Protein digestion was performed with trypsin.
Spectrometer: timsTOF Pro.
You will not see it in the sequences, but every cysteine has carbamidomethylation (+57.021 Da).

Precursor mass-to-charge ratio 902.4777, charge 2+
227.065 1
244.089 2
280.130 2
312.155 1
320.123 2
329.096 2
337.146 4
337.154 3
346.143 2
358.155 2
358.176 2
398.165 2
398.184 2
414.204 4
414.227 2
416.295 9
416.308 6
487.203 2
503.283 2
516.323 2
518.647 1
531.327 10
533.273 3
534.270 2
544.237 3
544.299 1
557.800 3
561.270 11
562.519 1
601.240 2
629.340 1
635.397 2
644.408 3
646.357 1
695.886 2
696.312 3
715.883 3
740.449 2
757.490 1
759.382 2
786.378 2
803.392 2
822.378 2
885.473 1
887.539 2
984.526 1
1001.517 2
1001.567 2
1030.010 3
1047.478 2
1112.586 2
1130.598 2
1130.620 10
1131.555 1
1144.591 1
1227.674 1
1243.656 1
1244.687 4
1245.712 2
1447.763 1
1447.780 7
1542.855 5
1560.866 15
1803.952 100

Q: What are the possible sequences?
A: {"DQLGFIEDELIDLRK": 0.99}

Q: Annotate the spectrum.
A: {"416.30": "y3", "531.33": "y4", "644.41": "y5", "757.49": "y6", "1001.57": "y8", "1130.60": "y9", "695.89": "y11++", "1447.78": "y12", "1560.87": "y13", "244.09": "b2", "414.20": "b4", "561.27": "b5", "803.39": "b7", "1047.48": "b9", "984.53": "y8-NH3", "1112.59": "y9-H2O", "715.88": "y12-NH3++", "1542.86": "y13-H2O", "227.07": "b2-NH3", "544.24": "b5-NH3", "786.38": "b7-NH3", "533.27": "a5", "1803.95": "prec", "487.20": "internal IEDE"}

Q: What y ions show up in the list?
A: y3, y4, y5, y6, y8, y9, y11, y12 and y13.

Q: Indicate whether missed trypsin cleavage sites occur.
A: Yes: after R14 (1 in all).

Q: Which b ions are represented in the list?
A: b2, b4, b5, b7 and b9.

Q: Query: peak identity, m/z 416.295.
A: m/z 416.295 is assigned as y3, that is, the last 3 residues (LRK), charge 1+.